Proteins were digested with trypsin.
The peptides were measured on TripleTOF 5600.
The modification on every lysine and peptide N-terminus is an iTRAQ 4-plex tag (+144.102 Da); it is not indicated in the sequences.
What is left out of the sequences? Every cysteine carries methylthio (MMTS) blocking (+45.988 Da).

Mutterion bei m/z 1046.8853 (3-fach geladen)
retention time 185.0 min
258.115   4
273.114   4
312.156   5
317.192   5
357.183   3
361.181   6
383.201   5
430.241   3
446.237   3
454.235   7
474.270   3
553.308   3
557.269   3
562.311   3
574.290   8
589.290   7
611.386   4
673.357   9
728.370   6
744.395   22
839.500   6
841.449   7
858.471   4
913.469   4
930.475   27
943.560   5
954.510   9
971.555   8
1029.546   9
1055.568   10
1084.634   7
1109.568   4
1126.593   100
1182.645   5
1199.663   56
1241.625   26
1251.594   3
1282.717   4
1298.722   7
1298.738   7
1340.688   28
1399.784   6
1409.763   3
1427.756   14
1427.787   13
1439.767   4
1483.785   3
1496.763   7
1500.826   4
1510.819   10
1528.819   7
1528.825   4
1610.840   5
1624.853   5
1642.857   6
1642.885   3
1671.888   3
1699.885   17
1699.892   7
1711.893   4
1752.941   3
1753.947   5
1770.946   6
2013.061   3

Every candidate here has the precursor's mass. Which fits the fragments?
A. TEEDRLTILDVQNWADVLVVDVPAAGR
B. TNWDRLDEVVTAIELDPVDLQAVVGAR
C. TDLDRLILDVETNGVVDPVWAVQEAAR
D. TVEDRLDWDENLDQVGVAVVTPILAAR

C, that is, TDLDRLILDVETNGVVDPVWAVQEAAR.

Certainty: 99%
Matched peaks: internal-VDP = 312.156 | y3 = 317.192 | b2 = 361.181 | y4 = 446.237 | b3 = 474.270 | internal-PVWAV = 553.308 | y5-NH3 = 557.269 | y5 = 574.290 | b4 = 589.290 | y6 = 673.357 | b5-NH3 = 728.370 | y7 = 744.395 | b6-NH3 = 841.449 | b6 = 858.471 | y8-NH3 = 913.469 | y8 = 930.475 | a7 = 943.560 | b7 = 971.555 | y9 = 1029.546 | b18++ = 1055.568 | b8 = 1084.634 | y10-NH3 = 1109.568 | y10 = 1126.593 | b9-NH3 = 1182.645 | b9 = 1199.663 | y11 = 1241.625 | b10 = 1298.738 | y12 = 1340.688 | a11 = 1399.784 | b11-H2O = 1409.763 | b11 = 1427.787 | y13 = 1439.767 | y14 = 1496.763 | a12 = 1500.826 | b12-H2O = 1510.819 | b12 = 1528.825 | y15 = 1610.840 | b13-H2O = 1624.853 | b13 = 1642.885 | a14 = 1671.888 | b14 = 1699.892 | y16 = 1711.893 | b17 = 2013.061